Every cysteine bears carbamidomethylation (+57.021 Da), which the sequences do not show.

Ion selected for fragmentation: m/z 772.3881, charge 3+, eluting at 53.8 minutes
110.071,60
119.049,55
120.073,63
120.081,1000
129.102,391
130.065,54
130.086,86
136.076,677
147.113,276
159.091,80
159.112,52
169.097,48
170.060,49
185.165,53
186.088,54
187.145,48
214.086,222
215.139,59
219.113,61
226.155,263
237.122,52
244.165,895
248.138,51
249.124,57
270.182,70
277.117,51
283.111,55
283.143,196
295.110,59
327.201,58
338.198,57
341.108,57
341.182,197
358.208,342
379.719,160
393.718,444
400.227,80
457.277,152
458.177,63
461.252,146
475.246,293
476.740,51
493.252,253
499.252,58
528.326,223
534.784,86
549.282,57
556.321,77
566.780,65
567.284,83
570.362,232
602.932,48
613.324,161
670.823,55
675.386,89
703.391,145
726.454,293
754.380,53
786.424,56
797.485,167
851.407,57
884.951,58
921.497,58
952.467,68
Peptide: RKDGVFM(ox)YFEDNAGVIVNPK
Match confidence: 0.99
Modifications: oxidation on M7
Molecular formula: C104H159N27O31S
Error: +0.4 ppm
Matched intensity: 62%
Backbone bonds with an ion: 10 of 19
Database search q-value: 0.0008
Precursor neutral mass: 2314.142 Da
Annotated peaks: immonium F at 120.081, y1-18 at 129.102, y1-17 at 130.086, immonium Y at 136.076, y1 at 147.113, internal NA at 186.088, y2-18 at 226.155, y2 at 244.165, internal FE-28 at 249.124, internal GVI at 270.182, internal FE at 277.117, internal FM(ox) at 295.110, internal IVN at 327.201, y3-17 at 341.182, y3 at 358.208, b3 at 400.227, y4 at 457.277, internal FM(ox)Y at 458.177, a5 at 528.326, b5 at 556.321, y5 at 570.362, b6 at 703.391, y7 at 726.454, b7-64 at 786.424, y8 at 797.485

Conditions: Organism: Arabidopsis thaliana. Conditions of this sample: material: seedlings, 3 days old; strain: Col-0; genotype: pACTIN2::FLAG-eL18y transgenic; extract: anti-FLAG immunoprecipitate; method: in-gel digest, nanoLC-MS/MS Q Exactive. Proteolysis was carried out with trypsin. Precursors were fragmented using HCD.